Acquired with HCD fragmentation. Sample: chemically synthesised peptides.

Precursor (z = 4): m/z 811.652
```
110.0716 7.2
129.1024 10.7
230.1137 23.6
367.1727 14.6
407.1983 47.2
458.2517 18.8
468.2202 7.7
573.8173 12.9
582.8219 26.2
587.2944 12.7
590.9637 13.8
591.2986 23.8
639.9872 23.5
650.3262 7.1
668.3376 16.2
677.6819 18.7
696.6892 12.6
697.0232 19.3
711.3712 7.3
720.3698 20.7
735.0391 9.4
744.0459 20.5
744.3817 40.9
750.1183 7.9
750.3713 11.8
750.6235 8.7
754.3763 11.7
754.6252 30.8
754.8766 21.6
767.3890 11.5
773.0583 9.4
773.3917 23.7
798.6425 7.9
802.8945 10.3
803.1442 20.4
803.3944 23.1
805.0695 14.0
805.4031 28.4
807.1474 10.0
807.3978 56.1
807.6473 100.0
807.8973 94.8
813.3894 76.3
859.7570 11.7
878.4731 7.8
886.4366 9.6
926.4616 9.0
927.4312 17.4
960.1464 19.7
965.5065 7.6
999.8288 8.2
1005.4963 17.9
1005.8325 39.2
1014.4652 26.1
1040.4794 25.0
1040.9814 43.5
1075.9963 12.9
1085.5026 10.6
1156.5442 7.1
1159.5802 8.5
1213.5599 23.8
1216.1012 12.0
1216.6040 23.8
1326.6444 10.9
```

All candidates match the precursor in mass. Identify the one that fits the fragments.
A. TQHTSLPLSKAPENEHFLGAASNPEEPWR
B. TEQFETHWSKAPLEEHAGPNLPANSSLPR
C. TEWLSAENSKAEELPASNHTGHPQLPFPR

Answer A: TQHTSLPLSKAPENEHFLGAASNPEEPWR. b and y ions matched in the spectrum: 29 for A, 0 for B and 1 for C.

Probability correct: 99%
Fragment matches: y3 = 458.2517, y4 = 587.2944, y6 = 813.3894, y6(2+) = 407.1983, y7 = 927.4312, y8 = 1014.4652, y9 = 1085.5026, y10 = 1156.5442, y11 = 1213.5599, y12 = 1326.6444, y18(2+) = 1040.4794, y19(2+) = 1075.9963, y27(3+) = 1005.4963, y27(4+) = 754.3763, b2 = 230.1137, b3 = 367.1727, b4 = 468.2202, b6 = 668.3376, b8 = 878.4731, b9 = 965.5065, b11(2+) = 582.8219, b16(3+) = 590.9637, b17(3+) = 639.9872, b18(3+) = 677.6819, b19(3+) = 696.6892, b20(3+) = 720.3698, b21(3+) = 744.0459, b22(3+) = 773.0583, b23(2+) = 1216.1012, b25(3+) = 886.4366, b6-H2O = 650.3262, b11-H2O(2+) = 573.8173, b14-NH3(2+) = 744.3817, precursor-H2O(4+) = 807.1474, precursor-NH3(4+) = 807.3978, imm H = 110.0716, b16(3+) isotope = 591.2986, b19(3+) isotope = 697.0232, y27(4+) isotope = 754.6252, y27(4+) 2nd isotope = 754.8766, b22(3+) isotope = 773.3917, precursor-NH3(4+) isotope = 807.6473, precursor-NH3(4+) 2nd isotope = 807.8973, y27(3+) isotope = 1005.8325, y18(2+) isotope = 1040.9814, b23(2+) isotope = 1216.6040